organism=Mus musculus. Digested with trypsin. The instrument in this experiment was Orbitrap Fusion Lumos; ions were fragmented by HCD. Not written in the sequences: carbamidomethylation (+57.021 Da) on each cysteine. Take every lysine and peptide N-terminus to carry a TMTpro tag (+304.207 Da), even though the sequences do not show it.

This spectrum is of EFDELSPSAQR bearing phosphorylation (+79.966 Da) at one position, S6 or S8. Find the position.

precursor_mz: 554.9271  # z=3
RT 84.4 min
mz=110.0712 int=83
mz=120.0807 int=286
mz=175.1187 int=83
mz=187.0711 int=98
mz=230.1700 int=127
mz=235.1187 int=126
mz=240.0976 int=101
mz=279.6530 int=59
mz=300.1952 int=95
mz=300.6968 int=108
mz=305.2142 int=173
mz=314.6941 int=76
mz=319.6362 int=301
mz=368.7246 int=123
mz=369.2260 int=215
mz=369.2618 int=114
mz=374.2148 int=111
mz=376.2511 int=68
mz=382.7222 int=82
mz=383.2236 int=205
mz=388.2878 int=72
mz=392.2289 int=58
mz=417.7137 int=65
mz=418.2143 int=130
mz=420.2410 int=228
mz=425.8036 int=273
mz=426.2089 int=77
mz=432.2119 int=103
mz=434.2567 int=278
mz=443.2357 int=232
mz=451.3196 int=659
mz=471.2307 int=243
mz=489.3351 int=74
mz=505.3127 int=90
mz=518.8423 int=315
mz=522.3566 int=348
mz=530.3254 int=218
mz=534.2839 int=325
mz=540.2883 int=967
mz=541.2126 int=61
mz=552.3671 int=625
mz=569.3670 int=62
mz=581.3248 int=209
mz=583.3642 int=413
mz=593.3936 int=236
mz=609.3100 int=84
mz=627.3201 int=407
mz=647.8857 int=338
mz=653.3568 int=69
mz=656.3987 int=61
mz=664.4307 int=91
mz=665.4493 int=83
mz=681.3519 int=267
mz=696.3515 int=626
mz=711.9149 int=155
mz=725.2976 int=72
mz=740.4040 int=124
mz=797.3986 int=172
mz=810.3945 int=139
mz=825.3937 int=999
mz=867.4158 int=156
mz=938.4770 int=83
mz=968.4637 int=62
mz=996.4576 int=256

EFDELSPS(+79.97)AQR, with S8 as the site. Placement on S8 fits y5²⁺ at 319.6362 and y4 at 541.2126; placement on S6 does not.

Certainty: confident
What each peak is:
- immonium F, 120.0807
- y1, 175.1187
- cleaved tag, 305.2142
- y5²⁺, 319.6362
- y3, 374.2148
- b1, 434.2567
- y4-H3PO4, 443.2357
- y5-H3PO4, 540.2883
- y4, 541.2126
- b2, 581.3248
- y6-H3PO4, 627.3201
- b3, 696.3515
- y6, 725.2976
- y7-H3PO4, 740.4040
- a4, 797.3986
- b4, 825.3937
- b5, 938.4770